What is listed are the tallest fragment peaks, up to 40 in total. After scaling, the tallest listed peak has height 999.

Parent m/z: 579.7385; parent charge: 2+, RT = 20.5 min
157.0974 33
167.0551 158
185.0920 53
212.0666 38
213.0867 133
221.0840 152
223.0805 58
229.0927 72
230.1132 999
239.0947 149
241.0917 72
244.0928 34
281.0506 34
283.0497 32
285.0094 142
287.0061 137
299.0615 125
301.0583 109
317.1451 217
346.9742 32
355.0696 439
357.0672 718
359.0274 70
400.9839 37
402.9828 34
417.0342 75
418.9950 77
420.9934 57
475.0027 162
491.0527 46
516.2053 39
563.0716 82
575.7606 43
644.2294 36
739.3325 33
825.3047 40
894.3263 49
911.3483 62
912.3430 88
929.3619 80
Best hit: NNEGTYYSPN
Certainty: 0.85
Also possible: nothing close
Calculated mass: 1157.4625 Da
Precursor error: -0.1 ppm
Matched intensity: 35%
Bonds covered: 4 of 9
Specificity: one end was not made by the enzyme
Identified fragments: b2-NH3+ at 212.07 | y2-NH3+ at 213.09 | b2+ at 229.09 | y2+ at 230.11 | y3+ at 317.15 | b5+ at 516.21 | b7-NH3+ at 825.30 | b8-H2O+ at 911.35 | b8-NH3+ at 912.34 | b8+ at 929.36

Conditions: Digestion of the proteins employed trypsin. Fragmentation was carried out by HCD.